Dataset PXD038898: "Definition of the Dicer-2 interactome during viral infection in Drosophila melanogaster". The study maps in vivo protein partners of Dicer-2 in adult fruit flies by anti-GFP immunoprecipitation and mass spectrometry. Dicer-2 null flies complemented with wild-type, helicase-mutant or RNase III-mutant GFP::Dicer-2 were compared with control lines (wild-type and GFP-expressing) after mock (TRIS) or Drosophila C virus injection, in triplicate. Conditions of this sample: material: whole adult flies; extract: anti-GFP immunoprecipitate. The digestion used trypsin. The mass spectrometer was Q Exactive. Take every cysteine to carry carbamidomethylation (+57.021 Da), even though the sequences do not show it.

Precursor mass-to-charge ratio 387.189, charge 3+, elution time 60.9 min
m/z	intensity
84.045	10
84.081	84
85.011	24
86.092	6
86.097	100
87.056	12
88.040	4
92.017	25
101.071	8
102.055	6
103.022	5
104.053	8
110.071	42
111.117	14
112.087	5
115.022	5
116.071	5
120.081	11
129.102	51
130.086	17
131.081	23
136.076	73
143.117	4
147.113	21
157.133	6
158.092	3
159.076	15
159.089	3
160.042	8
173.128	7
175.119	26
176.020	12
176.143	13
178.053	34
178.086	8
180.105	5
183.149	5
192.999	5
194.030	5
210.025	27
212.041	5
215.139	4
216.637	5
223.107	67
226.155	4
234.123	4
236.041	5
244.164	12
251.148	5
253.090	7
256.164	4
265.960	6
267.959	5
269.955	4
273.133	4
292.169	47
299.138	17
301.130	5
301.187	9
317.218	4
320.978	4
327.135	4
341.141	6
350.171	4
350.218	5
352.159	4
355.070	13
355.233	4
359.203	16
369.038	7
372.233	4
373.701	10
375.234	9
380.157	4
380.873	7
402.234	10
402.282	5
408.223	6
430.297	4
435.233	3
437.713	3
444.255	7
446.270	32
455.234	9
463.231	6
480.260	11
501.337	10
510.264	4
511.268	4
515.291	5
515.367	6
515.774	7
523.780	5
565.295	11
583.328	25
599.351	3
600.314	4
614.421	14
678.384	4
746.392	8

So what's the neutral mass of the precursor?
Result 1158.545 Da; calc: (m/z − 1.00728) × 3.

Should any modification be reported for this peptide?
No reportable modification.

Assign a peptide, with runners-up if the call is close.
SYYYHAVTR
Reliability: 0.99
Lower-ranked matches: nothing close

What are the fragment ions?
y1+	175.119
y3+	375.234
y4+	446.270
y5+	583.328
y5++	292.169
y6+	746.392
y6++	373.701
y7++	455.234
y1-NH3+	158.092
a2+	223.107
imm H	110.071
imm R-NH3	112.087
imm Y	136.076
Probable second peptide in the scan: KVDHIYTGPK [z=3] - y1+ 147.113, y2+ 244.164, y3+ 301.187, y4+ 402.234, y5+ 565.295, y6+ 678.384